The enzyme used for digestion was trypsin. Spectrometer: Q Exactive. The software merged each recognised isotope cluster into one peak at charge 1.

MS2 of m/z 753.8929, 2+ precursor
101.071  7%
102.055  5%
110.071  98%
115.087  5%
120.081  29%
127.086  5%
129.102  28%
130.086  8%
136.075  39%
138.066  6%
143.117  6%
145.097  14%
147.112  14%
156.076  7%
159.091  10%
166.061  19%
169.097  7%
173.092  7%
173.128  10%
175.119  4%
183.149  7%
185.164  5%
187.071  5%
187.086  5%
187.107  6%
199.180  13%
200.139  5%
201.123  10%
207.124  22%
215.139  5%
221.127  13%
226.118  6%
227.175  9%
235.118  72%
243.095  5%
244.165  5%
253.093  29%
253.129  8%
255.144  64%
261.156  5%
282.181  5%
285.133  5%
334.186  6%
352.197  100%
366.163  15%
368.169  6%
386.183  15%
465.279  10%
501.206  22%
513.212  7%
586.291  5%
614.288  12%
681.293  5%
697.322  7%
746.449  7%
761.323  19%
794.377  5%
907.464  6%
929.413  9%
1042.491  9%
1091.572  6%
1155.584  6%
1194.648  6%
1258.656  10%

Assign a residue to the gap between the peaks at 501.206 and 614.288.
Delta = 113.082; match: leucine or isoleucine (L/I) (residue mass 113.084).

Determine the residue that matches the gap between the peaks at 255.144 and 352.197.
A gap of 97.053 fits proline (P), residue mass 97.053.

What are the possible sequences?
1. TFHDLM[Oxidation]PAILPHV (confidence 0.99)

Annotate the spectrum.
352.20 (y3) | 110.07 (immonium H) | 235.12 (int(PH)) | 255.14 (y2) | 120.08 (immonium F) | 253.09 (int(HD)) | 207.12 (int(PH-CO)) | 501.21 (b4) | 761.32 (b6) | 386.18 (b3) | 199.18 (int(IL-CO)) | 221.13 (a2) | 614.29 (b5) | 465.28 (y4) | 1258.66 (y11) | 929.41 (b8) | 1042.49 (b9) | 227.18 (int(IL)) | 513.21 (int(HDLM[Oxidation])) | 746.45 (y7) | 169.10 (int(PA)) | 697.32 (b6-CH4SO) | 1194.65 (y11-CH4SO) | 1155.58 (b10) | 334.19 (y3-H2O) | 368.17 (b3-H2O) | 282.18 (int(PAI)) | 794.38 (b7-CH4SO) | 586.29 (a5) | 285.13 (int(FH))